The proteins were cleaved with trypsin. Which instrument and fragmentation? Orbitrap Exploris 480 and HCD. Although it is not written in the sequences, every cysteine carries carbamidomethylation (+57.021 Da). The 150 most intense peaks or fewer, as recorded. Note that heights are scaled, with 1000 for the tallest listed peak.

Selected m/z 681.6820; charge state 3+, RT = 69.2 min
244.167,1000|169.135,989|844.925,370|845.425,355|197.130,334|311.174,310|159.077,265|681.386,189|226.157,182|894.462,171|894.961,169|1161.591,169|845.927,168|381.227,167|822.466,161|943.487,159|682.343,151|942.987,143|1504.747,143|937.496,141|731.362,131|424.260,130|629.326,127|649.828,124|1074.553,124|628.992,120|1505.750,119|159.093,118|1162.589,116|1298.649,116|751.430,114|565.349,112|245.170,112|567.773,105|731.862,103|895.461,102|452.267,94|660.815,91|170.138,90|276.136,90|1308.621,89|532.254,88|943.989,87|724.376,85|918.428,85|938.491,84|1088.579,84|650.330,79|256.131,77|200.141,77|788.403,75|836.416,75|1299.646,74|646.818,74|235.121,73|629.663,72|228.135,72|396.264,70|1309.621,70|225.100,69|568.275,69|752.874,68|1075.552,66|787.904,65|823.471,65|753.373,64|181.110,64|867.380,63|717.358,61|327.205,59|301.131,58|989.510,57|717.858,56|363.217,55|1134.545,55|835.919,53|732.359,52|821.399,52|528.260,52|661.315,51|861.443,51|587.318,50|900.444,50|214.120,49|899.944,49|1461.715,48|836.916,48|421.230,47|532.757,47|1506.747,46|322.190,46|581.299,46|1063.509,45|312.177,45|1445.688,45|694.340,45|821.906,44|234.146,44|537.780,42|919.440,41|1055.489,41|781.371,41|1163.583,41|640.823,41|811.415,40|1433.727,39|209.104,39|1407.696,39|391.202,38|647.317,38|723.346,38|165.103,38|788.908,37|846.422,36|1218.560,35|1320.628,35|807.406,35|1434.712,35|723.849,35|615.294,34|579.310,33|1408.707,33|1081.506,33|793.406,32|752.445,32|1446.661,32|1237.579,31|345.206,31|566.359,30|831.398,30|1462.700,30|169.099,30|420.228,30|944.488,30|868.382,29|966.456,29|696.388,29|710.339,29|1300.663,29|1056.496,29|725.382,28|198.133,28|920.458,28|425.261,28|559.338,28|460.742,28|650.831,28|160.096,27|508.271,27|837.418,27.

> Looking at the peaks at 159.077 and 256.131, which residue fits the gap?
Observed difference: 97.054. Matching residue: proline (P). Residue mass: 97.053.

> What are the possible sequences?
1) SAPVNLYHSHDAWLAHPK, probability 0.99

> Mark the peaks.
159.077 b2, 159.093 imm W, 160.096 imm W 13C, 169.099 int AP, 169.135 int PV-CO, 170.138 int PV-CO 13C, 181.110 int AH-CO, 197.130 int PV, 198.133 int PV 13C, 209.104 int AH, 214.120 int VN, 225.100 int HS, 226.157 y2-H2O, 228.135 a3, 235.121 int HP, 244.167 y2, 245.170 y2 13C, 256.131 b3, 301.131 int YH, 311.174 int PVN, 312.177 int PVN 13C, 322.190 int LAH, 327.205 int VNL, 363.217 y3-H2O, 381.227 y3, 391.202 int NLY, 424.260 int PVNL, 425.261 int PVNL 13C, 452.267 y4, 460.742 y8-NH3++, 508.271 int WLAH, 528.260 int NLYH, 537.780 y9++, 565.349 y5, 581.299 y10++, 628.992 y16+++, 629.326 y16+++ 13C, 629.663 y16+++ 13C2, 640.823 y11-H2O++, 649.828 y11++, 650.330 y11++ 13C, 650.831 y11++ 13C2, 731.362 y12++, 731.862 y12++ 13C, 732.359 y12++ 13C2, 751.430 y6, 787.904 y13++, 788.403 y13++ 13C, 788.908 y13++ 13C2, 822.466 y7, 823.471 y7 13C, 835.919 y14-H2O++, 836.416 y14-NH3++, 836.916 y14-NH3++ 13C, 837.418 y14-NH3++ 13C2, 844.925 y14++, 845.425 y14++ 13C, 845.927 y14++ 13C2, 846.422 y14++ 13C3, 894.462 y15++, 894.961 y15++ 13C, 895.461 y15++ 13C2, 937.496 y8, 942.987 y16++, 943.487 y16++ 13C, 943.989 y16++ 13C2, 944.488 y16++ 13C3, 1074.553 y9, 1075.552 y9 13C, 1161.591 y10, 1162.589 y10 13C, 1163.583 y10 13C2, 1298.649 y11, 1299.646 y11 13C, 1461.715 y12